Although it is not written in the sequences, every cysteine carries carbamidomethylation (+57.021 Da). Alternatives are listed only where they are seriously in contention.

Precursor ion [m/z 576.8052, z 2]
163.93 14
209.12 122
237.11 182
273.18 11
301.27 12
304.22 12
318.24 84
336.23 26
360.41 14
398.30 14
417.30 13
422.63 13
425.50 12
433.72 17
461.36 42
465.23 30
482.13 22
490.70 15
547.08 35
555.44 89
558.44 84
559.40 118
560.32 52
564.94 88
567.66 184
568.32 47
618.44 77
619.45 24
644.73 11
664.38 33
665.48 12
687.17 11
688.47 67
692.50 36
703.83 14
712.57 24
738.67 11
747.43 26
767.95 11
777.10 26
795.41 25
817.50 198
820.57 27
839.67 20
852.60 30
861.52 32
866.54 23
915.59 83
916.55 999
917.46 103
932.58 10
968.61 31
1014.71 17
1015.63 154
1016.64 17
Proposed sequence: HVVEQVFER[+10.0083] (high, 99%)
Modified residues: a heavy SILAC label on R9; Monoisotopic mass: 1151.5963 Da; Precursor error: -0.4 ppm; Intensity explained: 66%; Cleavages seen: 6 of 8; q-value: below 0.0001; Protein: Methionine--tRNA ligase (metG, P67578); Residues: 103-111; Taxon: Staphylococcus aureus; Stretches of unproven order: Q5-V6, F7-E8
Assignments: 209.12 [a(2)]; 237.11 [b(2)]; 318.24 [b(3)-H2O]; 336.23 [b(3)]; 461.36 [y(3)]; 465.23 [b(4)]; 567.66 [parent-H2O++]; 664.38 [a(6)]; 688.47 [y(5)]; 692.50 [b(6)]; 817.50 [y(6)]; 916.55 [y(7)]; 917.46 [y(7) isotope]; 968.61 [b(8)]; 1015.63 [y(8)]; 1016.64 [y(8) isotope]

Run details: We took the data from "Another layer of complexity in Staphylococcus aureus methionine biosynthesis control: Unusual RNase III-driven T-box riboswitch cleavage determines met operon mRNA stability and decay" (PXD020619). The sample material stems from Staphylococcus aureus subsp. aureus str. Newman. Experimental condition: strain: Newman; material: cells; medium: chemically defined medium without methionine; treatment: methionine addition after methionine deprivation; dose: 10 mM methionine. The protein sample was treated with trypsin for digestion. Fragment m/z values are accurate only to about 0.5.